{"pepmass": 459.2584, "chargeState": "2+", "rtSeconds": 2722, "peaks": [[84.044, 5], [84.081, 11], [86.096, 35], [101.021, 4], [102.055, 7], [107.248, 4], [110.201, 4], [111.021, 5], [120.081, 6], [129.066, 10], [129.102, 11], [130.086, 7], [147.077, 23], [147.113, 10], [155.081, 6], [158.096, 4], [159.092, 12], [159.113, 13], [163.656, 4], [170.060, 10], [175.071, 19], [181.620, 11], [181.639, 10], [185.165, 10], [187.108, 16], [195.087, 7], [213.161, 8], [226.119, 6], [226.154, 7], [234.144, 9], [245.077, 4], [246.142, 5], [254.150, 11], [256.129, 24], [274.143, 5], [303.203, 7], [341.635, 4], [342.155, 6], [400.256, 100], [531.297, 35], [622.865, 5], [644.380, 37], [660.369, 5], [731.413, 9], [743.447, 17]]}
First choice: SSVLMPGVK 0.99
PTMs: none
Elemental formula: C40H72N10O12S
Mass error: -3.2 ppm
Bonds covered: 6 of 8
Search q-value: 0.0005
Observed mass: 916.502 Da
Order taken from the database: G7-V8
Peak labels: 147.113 = y1, 303.203 = y3, 400.256 = y4, 531.297 = y5, 644.380 = y6, 743.447 = y7, 175.071 = b2, 274.143 = b3, 129.102 = y1-H2O, 130.086 = y1-NH3, 256.129 = b3-H2O, 147.077 = a2, 246.142 = a3, 155.081 = int PG, 159.113 = int SV-CO, 185.165 = int VL-CO, 187.108 = int SV, 213.161 = int VL, 254.150 = int PGV, 84.081 = imm K-NH3, 86.096 = imm L/I

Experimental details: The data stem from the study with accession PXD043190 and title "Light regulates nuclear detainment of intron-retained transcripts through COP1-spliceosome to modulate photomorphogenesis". The sample was sourced from Arabidopsis thaliana. The study asks how light and the E3 ligase COP1 control intron retention and nuclear detainment of intron-retained transcripts through the spliceosome during Arabidopsis seedling photomorphogenesis. For this proteomics part, tagged dominant cop1-6 suppressor proteins (DCS1–DCS6) were immunoprecipitated from overexpression lines, and co-purified proteins were identified to define the DCS interactomes and their links to the spliceosome. Experimental condition: genotype: DCS3 overexpression (HA tag); treatment: immunoprecipitation bait DCS3 (HA tag). The digestion used trypsin. How were the spectra acquired? On Orbitrap Fusion, using HCD.